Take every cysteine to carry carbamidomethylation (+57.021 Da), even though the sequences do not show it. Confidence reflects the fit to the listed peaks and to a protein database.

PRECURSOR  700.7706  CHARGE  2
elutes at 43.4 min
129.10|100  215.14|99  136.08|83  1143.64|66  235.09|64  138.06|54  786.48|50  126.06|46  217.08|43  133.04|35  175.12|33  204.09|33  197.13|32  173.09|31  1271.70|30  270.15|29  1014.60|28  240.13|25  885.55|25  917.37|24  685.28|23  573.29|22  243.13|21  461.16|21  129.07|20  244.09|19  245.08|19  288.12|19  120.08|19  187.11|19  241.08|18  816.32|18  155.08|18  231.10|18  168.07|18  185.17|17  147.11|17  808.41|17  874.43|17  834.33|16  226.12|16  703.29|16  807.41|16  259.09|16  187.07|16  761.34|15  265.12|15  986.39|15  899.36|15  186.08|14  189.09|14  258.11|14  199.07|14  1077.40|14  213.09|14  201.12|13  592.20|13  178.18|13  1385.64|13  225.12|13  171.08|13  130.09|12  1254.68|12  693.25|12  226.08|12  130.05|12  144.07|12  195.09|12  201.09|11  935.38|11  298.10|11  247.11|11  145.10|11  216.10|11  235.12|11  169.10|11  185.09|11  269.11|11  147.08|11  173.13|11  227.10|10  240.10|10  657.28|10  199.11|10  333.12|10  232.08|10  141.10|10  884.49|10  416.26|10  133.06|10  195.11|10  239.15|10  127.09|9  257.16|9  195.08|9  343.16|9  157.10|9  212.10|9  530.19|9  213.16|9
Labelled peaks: 133.04: C(cam) immonium, 136.08: Y immonium, 215.14: a2, 217.08: y2-H2O, 225.12: b2-H2O, 235.09: y2, 243.13: b2, 288.12: y3-H2O, 333.12: int(TCA), 461.16: int(YCH), 530.19: int(CHMT), 592.20: int(YCHM), 685.28: b5-H2O, 703.29: b5, 816.32: b6-H2O, 834.33: b6, 917.37: b7-H2O, 935.38: b7, 1077.40: b8-H2O
Leading candidate: EIYCHMTCATD
Est. probability: 99%
Modifications: only the fixed ones
Bonds covered: 5 of 10
Peptide ends: one end was not made by the enzyme
Residues the ladder does not order: E1-I2, Y3-H5, C8-A9, T10-D11

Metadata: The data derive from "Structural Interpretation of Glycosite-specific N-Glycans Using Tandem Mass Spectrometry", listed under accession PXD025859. Sample conditions: organism: Mus musculus; material: brain; treatment: sialidase. Enzymatic digestion was performed using trypsin. MS2 spectra: HCD, acquired on Orbitrap Fusion Lumos.